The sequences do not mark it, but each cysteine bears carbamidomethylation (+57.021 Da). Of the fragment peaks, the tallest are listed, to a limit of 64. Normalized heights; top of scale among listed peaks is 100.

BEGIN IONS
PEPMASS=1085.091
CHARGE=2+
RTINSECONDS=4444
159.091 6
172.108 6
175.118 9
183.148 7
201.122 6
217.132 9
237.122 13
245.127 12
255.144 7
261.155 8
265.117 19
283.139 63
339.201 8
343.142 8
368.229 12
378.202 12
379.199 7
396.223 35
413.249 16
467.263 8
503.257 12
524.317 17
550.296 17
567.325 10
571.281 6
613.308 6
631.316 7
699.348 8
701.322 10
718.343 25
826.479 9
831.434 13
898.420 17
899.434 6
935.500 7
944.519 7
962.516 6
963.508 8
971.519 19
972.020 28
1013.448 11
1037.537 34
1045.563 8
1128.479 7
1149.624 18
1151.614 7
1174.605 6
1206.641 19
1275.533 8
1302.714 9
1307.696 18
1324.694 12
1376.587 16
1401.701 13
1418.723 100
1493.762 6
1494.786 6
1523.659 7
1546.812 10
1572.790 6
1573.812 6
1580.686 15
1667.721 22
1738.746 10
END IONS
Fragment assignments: 261.16: y3, 503.26: y5, 631.32: y6, 718.34: y7, 831.43: y8, 944.52: y9, 1045.56: y10, 1174.61: y11, 1418.72: y13, 339.20: b4, 467.26: b5, 701.32: y7-NH3, 1401.70: y13-NH3, 1572.79: y14-NH3, 935.50: y17-H2O²⁺, 283.14: int(PGQ), 396.22: int(LPGQ), 413.25: int(QLK[+43.0058]), 567.33: int(PGQLK[+43.0058])
Likeliest peptide: ALPGQLK[+43.0058]PFETLLSQNQGGK, more likely than not; [+43.0058]-ALPGQLKPFETLLSQNQGGK, less likely
Too few site-determining ions to place the modification firmly.
Protein: Glutathione S-transferase P (GSTP1, P09211) | Position in protein: 122-141 | Taxon: Homo sapiens | Observed mass: 2168.167 Da

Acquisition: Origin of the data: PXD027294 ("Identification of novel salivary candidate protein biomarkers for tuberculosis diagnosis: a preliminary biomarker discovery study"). Derived from Homo sapiens. Sample details: material: saliva. The protein sample was treated with trypsin for digestion. Acquisition: HCD on Q Exactive.